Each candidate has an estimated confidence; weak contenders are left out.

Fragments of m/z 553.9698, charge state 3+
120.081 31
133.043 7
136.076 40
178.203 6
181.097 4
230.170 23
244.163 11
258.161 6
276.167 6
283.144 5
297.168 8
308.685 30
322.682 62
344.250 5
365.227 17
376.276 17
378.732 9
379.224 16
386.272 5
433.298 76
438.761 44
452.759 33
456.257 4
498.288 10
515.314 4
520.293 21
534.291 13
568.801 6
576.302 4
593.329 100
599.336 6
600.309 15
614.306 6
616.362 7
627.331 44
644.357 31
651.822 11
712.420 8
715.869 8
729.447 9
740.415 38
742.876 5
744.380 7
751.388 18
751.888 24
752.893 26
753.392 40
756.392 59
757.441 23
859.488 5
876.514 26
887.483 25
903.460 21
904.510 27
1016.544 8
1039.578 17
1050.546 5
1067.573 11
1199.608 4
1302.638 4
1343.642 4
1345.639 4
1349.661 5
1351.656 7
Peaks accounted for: 376.276 (y1), 433.298 (y2), 593.329 (y3), 297.168 (y3++), 756.392 (y4), 903.460 (y5), 1016.544 (y6), 386.272 (b1), 515.314 (b2), 258.161 (b2++), 644.357 (b3), 322.682 (b3++), 757.441 (b4), 379.224 (b4++), 904.510 (b5), 452.759 (b5++), 1067.573 (b6), 534.291 (b6++), 614.306 (b7++), 576.302 (y3-NH3), 498.288 (b2-NH3), 627.331 (b3-NH3), 740.415 (b4-NH3), 887.483 (b5-NH3), 1050.546 (b6-NH3), 616.362 (a3), 729.447 (a4), 876.514 (a5), 1039.578 (a6), 120.081 (imm F), 133.043 (imm C(cam)), 136.076 (imm Y), 230.170 (tag ion)
Likeliest peptide: [+229.1629]-REEIFYC[+57.0215]GK[+229.1629] 99%
Mods: a TMT 6/10/11-plex tag on the N-terminus, carbamidomethylation on C7 and a TMT 6/10/11-plex tag on K9; Calculated mass: 1658.8856 Da; Matched intensity: 69%; Backbone bonds with an ion: 8 of 8; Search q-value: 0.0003; Observed mass: 1658.888 Da; Order not fixed by the main ion series: none

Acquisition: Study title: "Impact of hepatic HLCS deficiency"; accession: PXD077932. This sample is of Mus musculus origin. Sample details: run type: fraction series; material: liver; genotype: Hlcs floxed; time: 24 h fasted; tmt mix: eGFP-injected control and iCre-injected Hlcs liver knockout; fraction: 3. Enzyme used for proteolysis: trypsin. Acquired on Orbitrap Fusion Lumos with HCD.